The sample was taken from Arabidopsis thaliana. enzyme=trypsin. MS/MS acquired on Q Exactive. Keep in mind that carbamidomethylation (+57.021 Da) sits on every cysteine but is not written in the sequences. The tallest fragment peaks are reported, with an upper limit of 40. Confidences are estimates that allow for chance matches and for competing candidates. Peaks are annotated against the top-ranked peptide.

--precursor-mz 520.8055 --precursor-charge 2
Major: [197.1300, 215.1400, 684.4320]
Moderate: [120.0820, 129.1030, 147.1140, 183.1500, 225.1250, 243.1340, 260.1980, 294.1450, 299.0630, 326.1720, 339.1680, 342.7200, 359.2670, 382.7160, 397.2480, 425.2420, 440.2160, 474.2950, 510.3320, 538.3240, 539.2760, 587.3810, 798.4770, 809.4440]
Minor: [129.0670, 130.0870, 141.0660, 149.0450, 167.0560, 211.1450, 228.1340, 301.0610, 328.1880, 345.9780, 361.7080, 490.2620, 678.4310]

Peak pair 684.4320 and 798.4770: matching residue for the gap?
That is a gap of 114.0450, so it matches asparagine (N) (residue mass 114.0429).

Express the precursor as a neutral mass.
(m/z − 1.00728) × 2 = 1039.596 Da.

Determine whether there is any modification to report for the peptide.
The answer is no.

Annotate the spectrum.
* 147.1140 = y(1) +K
* 260.1980 = y(2) +L
* 359.2670 = y(3) +V
* 474.2950 = y(4) +D
* 587.3810 = y(5) +L
* 684.4320 = y(6) +P
* 342.7200 = y(6)^2
* 798.4770 = y(7) +N
* 243.1340 = b(2) +EL
* 129.1030 = y(1)-H2O
* 130.0870 = y(1)-NH3
* 225.1250 = b(2)-H2O
* 339.1680 = b(3)-H2O
* 215.1400 = a(2)
* 183.1500 = int(PL-CO)
* 211.1450 = int(PL)
* 228.1340 = int(LN)
* 326.1720 = int(PLD)
* 328.1880 = int(LDV)
* 425.2420 = int(PLDV)
* 440.2160 = int(NPLD)
* 538.3240 = int(PLDVL)

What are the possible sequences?
ELNPLDVLK
Estimated probability: 99%

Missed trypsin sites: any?
None present.

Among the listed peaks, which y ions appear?
y1, y2, y3, y4, y5, y6 and y7.